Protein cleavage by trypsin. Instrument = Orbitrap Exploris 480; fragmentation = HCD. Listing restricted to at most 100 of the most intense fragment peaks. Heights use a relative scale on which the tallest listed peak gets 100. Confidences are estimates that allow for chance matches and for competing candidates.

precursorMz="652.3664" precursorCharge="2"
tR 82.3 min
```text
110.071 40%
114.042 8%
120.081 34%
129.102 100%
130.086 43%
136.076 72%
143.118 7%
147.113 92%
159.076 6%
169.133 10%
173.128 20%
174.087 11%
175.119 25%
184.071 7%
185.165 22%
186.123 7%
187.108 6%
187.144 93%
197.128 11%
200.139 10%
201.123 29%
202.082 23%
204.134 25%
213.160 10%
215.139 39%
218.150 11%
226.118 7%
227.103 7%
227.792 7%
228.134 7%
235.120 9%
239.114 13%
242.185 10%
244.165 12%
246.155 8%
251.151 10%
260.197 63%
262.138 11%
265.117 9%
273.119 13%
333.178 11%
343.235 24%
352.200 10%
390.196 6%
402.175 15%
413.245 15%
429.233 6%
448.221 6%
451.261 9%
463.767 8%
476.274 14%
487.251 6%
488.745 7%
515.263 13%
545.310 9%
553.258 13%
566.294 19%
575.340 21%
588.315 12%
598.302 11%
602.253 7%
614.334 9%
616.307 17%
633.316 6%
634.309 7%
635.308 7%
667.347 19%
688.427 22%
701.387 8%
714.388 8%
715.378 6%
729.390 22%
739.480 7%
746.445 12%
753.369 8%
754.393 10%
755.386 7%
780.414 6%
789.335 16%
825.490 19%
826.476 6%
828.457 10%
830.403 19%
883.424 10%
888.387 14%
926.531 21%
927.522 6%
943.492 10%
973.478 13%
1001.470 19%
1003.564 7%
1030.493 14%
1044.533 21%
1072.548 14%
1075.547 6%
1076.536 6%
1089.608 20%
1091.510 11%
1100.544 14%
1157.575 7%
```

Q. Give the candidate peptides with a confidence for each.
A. TLYTHIVTDIK 99%

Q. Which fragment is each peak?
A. 110.071 [imm H], 129.102 [y1-H2O], 130.086 [y1-NH3], 136.076 [imm Y], 147.113 [y1], 173.128 [int(VT-CO)], 185.165 [int(IV-CO)], 187.144 [a2], 197.128 [b2-H2O], 201.123 [int(VT)], 213.160 [int(IV)], 215.139 [b2], 239.114 [int(TH)], 242.185 [y2-H2O], 251.151 [int(HI)], 260.197 [y2], 265.117 [int(YT)], 352.200 [int(THI)], 402.175 [int(YTH)], 413.245 [y7^2+], 429.233 [int(IVTD)], 463.767 [y8^2+], 476.274 [y4], 515.263 [int(LYTH)], 545.310 [y9^2+], 575.340 [y5], 588.315 [a5], 598.302 [b5-H2O], 616.307 [b5], 688.427 [y6], 729.390 [b6], 825.490 [y7], 828.457 [b7], 926.531 [y8], 1044.533 [b9], 1072.548 [y9-NH3], 1089.608 [y9]